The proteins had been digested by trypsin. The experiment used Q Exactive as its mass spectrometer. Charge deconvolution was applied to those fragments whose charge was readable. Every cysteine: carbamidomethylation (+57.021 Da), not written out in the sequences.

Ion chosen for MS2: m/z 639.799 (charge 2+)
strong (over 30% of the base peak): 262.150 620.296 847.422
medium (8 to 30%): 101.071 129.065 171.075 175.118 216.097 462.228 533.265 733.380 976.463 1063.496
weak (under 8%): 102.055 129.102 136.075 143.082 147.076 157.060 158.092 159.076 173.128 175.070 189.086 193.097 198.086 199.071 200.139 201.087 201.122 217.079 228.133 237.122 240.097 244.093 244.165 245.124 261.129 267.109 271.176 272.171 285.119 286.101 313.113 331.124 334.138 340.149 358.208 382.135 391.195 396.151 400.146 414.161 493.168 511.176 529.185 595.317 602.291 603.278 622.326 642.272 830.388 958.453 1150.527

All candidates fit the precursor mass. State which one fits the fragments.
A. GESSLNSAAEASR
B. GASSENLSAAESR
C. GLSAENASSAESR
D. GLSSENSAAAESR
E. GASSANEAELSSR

Option B. Matched b and y ions: 4 for A, 13 for B, 4 for C, 5 for D and 7 for E.

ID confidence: almost certain
Explained peaks: 175.118 [y1] | 262.150 [y2] | 391.195 [y3] | 462.228 [y4] | 533.265 [y5] | 620.296 [y6] | 733.380 [y7] | 847.422 [y8] | 976.463 [y9] | 1063.496 [y10] | 1150.527 [y11] | 129.065 [b2] | 216.097 [b3] | 158.092 [y1-NH3] | 245.124 [y2-NH3] | 602.291 [y6-H2O] | 830.388 [y8-NH3] | 958.453 [y9-H2O] | 198.086 [b3-H2O] | 285.119 [b4-H2O] | 414.161 [b5-H2O] | 529.185 [b6-NH3] | 642.272 [b7-NH3] | 101.071 [a2] | 143.082 [internal-AA] | 147.076 [internal-SS-CO] | 157.060 [internal-SS-H2O] | 159.076 [internal-AS] | 173.128 [internal-LS-CO] | 175.070 [internal-SS] | 189.086 [internal-SE-CO] | 199.071 [internal-SE-H2O] | 200.139 [internal-NL-CO] | 201.087 [internal-AE] | 201.122 [internal-LS] | 217.079 [internal-SE] | 228.133 [internal-NL] | 244.093 [internal-EN] | 313.113 [internal-SEN-H2O] | 331.124 [internal-SEN] | 102.055 [immonium E]